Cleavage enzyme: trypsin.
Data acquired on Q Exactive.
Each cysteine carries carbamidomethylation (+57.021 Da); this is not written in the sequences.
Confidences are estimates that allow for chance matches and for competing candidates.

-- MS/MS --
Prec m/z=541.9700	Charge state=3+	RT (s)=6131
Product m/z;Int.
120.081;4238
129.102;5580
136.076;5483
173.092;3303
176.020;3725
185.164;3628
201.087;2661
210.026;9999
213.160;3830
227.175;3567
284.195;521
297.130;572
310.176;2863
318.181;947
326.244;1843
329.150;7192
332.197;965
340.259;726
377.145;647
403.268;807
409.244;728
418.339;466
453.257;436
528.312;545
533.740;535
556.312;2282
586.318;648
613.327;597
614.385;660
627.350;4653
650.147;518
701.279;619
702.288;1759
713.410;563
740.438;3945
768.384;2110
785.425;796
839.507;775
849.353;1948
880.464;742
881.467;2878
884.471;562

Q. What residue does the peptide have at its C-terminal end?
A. K, that is, lysine.

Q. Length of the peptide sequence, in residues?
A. Peptide length = 14 residues.

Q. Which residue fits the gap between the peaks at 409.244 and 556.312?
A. The residue matching the gap of 147.068 is phenylalanine (F), residue mass 147.068.

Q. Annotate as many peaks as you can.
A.
310.176: y2
409.244: y3
556.312: y4
627.350: y5
740.438: y6
839.507: y7
528.312: b5
785.425: b7
884.471: b8
129.102: y1-H2O
768.384: b7-NH3
284.195: int VLA
318.181: int AFV
332.197: int LAF
120.081: F immonium
136.076: Y immonium

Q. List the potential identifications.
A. AQKVTEQVLAFVYK, probability 90%

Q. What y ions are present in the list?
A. y2, y3, y4, y5, y6 and y7.